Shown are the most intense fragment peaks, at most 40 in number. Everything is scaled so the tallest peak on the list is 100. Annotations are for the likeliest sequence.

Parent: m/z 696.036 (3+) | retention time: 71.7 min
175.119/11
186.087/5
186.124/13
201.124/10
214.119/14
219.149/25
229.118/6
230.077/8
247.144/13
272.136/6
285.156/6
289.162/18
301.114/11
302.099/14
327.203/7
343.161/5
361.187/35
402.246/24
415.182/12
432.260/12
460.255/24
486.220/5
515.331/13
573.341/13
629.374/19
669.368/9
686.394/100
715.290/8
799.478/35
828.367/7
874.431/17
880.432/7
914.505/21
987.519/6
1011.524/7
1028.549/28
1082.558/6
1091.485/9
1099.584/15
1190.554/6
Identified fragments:
mz,ion
686.394,y6
799.478,y7
361.187,b3
1028.549,y9
219.149,a2
402.246,y3
460.255,b4
914.505,y8
629.374,y5
289.162,y2
874.431,b8
1099.584,y10
214.119,VN internal
302.099,N(+0.98)AD internal
573.341,b5
247.144,b2
515.331,y4
186.124,VN-CO internal
432.260,a4
415.182,LN(+0.98)AD internal
175.119,y1
301.114,AND internal
201.124,LN(+0.98)-CO internal
669.368,y6-NH3
230.077,ND internal
327.203,NVL internal
1011.524,y9-NH3
272.136,y2-NH3
229.118,LN(+0.98) internal
1082.558,y10-NH3
285.156,LGN internal
987.519,b9
343.161,NDL internal
186.087,AN internal
Interpretation: FVNVLN(+0.98)ADLANDLGNLLNR [0.98]
Molecular formula: C91H148N26O30; Monoisotopic mass: 2085.0855 Da; Matched intensity: 93%; Cleavages seen: 15 of 18; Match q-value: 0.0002; Source protein: Methionine--tRNA ligase (metG, Q55729); Position in protein: 349-367; Organism: Synechocystis sp.

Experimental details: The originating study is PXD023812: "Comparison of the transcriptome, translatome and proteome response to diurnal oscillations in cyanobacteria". This sample is of Synechocystis sp. PCC 6803 substr. GT-I origin. The sample: strain: PCC 6803 substrain GT-I; material: cells; medium: BG-11; setting: turbidostat photobioreactor, artificial day-night light regime, 7% CO2. Proteolytic enzyme: trypsin. How were the spectra acquired? On Q Exactive HF, using HCD.